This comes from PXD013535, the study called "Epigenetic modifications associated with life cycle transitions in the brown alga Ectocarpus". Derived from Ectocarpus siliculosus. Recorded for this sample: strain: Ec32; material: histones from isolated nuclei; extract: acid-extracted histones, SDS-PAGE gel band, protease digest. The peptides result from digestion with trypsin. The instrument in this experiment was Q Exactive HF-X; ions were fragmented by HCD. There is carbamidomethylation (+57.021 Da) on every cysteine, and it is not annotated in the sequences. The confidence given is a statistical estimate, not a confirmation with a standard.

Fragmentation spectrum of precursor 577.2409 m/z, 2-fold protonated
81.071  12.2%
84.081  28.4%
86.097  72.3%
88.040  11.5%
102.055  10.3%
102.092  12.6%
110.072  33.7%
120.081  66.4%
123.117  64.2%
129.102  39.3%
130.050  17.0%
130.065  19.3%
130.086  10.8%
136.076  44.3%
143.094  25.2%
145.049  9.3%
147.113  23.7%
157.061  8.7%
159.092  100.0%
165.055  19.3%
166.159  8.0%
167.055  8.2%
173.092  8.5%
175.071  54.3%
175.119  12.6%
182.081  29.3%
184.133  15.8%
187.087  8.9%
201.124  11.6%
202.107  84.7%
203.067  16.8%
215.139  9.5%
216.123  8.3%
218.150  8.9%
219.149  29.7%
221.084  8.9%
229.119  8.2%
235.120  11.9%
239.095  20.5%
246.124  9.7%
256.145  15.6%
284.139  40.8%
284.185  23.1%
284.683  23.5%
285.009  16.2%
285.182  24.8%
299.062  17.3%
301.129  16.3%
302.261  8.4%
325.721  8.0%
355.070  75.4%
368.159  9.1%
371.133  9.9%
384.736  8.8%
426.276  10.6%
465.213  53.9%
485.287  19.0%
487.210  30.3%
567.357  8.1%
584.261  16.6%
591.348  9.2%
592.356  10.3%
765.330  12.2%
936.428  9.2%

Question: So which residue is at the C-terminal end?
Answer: It is tyrosine (Y).

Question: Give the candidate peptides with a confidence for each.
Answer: DSWYHPWY (high)

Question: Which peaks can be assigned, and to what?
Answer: 182.081: y1, 368.159: y2, 465.213: y3, 765.330: y5, 203.067: b2, 584.261: y4-H2O, 371.133: b3-H2O, 88.040: a1, 175.071: a2, 487.210: internal-WYH, 110.072: H immonium, 136.076: Y immonium, 159.092: W immonium

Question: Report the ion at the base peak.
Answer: The annotation at m/z 159.092 is W immonium, which stands for the immonium ion of tryptophan.

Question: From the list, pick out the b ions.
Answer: b2.